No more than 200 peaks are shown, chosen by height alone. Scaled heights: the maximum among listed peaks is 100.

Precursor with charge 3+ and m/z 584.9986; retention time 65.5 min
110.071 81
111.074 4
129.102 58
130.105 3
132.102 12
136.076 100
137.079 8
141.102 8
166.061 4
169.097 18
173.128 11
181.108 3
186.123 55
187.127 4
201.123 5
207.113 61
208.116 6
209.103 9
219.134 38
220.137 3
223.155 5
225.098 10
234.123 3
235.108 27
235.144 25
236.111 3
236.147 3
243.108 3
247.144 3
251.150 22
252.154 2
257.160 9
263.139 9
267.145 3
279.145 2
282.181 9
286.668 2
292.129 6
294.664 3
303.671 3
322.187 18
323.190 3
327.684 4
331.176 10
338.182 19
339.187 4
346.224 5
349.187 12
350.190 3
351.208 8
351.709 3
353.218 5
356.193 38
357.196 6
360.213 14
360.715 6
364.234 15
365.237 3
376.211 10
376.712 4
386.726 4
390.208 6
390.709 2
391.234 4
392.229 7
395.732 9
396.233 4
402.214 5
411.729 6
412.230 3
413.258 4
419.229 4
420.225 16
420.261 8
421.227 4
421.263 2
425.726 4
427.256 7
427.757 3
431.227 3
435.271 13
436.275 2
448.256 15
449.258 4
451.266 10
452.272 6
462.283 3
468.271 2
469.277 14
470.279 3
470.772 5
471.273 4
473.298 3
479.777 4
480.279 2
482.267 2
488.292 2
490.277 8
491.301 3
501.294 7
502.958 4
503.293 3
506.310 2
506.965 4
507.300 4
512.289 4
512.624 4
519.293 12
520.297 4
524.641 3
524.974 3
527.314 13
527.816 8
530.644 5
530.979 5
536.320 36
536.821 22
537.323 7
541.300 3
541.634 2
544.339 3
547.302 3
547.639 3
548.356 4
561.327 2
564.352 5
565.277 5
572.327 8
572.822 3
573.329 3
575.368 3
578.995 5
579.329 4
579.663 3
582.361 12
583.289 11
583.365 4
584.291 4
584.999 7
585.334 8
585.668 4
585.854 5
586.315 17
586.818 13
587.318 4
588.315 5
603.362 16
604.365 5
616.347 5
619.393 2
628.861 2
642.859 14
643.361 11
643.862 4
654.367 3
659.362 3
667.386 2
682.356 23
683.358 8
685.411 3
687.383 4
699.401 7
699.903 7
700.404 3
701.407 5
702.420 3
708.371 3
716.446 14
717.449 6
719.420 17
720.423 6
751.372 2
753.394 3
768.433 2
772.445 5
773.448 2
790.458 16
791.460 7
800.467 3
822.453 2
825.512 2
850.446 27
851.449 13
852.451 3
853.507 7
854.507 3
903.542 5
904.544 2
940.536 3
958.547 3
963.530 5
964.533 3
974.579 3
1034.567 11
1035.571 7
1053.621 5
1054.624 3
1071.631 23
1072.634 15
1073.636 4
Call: YAGKYVPAIAHLIHSL
Confidence: 0.99
Calculated mass: 1751.9723 Da
Precursor mass error: +1.0 ppm
Share of listed intensity explained: 77%
Bonds covered: 15 of 15
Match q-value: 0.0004
Measured neutral mass: 1751.974 Da
Order taken from the database: none
Fragment assignments: y1 = 132.102, y2 = 219.134, y3 = 356.193, y4 = 469.277, y4(2+) = 235.144, y5 = 582.361, y6 = 719.420, y6(2+) = 360.213, y7 = 790.458, y7(2+) = 395.732, y8 = 903.542, y9 = 974.579, y10 = 1071.631, y10(2+) = 536.320, y12(2+) = 667.386, y14(3+) = 506.965, y15(3+) = 530.644, b2 = 235.108, b3 = 292.129, b4 = 420.225, b5 = 583.289, b6 = 682.356, b7(2+) = 390.208, b8 = 850.446, b8(2+) = 425.726, b9 = 963.530, b9(2+) = 482.267, b10 = 1034.567, b12(2+) = 642.859, b13(2+) = 699.401, y2-H2O = 201.123, y3-H2O = 338.182, y4-H2O = 451.266, y5-H2O = 564.352, y6-H2O = 701.407, y6-H2O(2+) = 351.208, y7-H2O = 772.445, y7-H2O(2+) = 386.726, y10-H2O = 1053.621, y10-H2O(2+) = 527.314, b4-H2O = 402.214, b5-H2O = 565.277, a2 = 207.113, a4 = 392.229, a8 = 822.453, parent-H2O(3+) = 578.995, parent(3+) = 584.999, int PA-CO = 141.102, int PA = 169.097, int AH-CO = 181.108, int GK = 186.123, int AH = 209.103, int HL-CO = 223.155, int HS = 225.098, int HL = 251.150, int AGK = 257.160, int YV = 263.139, int PAI = 282.181, int IAH = 322.187, int GKY = 349.187, int PAIA = 353.218, int HLI = 364.234, int KYV = 391.234, int YVPA = 431.227, int IAHL = 435.271, int GKYV = 448.256, int PAIAH = 490.277, int HLIH = 501.294, int PAIAHL = 603.362, H immonium = 110.071, Y immonium = 136.076, H immonium isotope = 111.074, Y immonium isotope = 137.079, int GK isotope = 187.127, a2 isotope = 208.116, y2 isotope = 220.137, b2 isotope = 236.111, int HL isotope = 252.154, int IAH isotope = 323.190, y3-H2O isotope = 339.187, int GKY isotope = 350.190, y6-H2O(2+) isotope = 351.709, y3 isotope = 357.196, y6(2+) isotope = 360.715, int HLI isotope = 365.237, b7(2+) isotope = 390.709, y7(2+) isotope = 396.233, b4 isotope = 421.227, int IAHL isotope = 436.275, int GKYV isotope = 449.258, y4-H2O isotope = 452.272, y4 isotope = 470.279, y14(3+) isotope = 507.300, y10-H2O(2+) isotope = 527.816, y15(3+) isotope = 530.979, y10(2+) isotope = 536.821, y10(2+) 2nd isotope = 537.323, parent-H2O(3+) isotope = 579.329, parent-H2O(3+) 2nd isotope = 579.663, y5 isotope = 583.365, b5 isotope = 584.291, parent(3+) isotope = 585.334, parent(3+) 2nd isotope = 585.668, int PAIAHL isotope = 604.365, b12(2+) isotope = 643.361, b12(2+) 2nd isotope = 643.862, b6 isotope = 683.358, b13(2+) isotope = 699.903, b13(2+) 2nd isotope = 700.404, y6 isotope = 720.423, y7-H2O isotope = 773.448, y7 isotope = 791.460, b8 isotope = 851.449, b8 2nd isotope = 852.451, y8 isotope = 904.544, b9 isotope = 964.533, b10 isotope = 1035.571, y10-H2O isotope = 1054.624, y10 isotope = 1072.634, y10 2nd isotope = 1073.636

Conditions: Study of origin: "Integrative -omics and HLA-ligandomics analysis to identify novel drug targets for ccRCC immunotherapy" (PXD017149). The material is from Homo sapiens. Sample details: material: tumor tissue; clinical group: clear cell renal cell carcinoma; extract: HLA class II peptides (Tü39 and L243 immunoprecipitation). The experiment did not involve protease digestion of the sample. How were the spectra acquired? On LTQ Orbitrap, using HCD.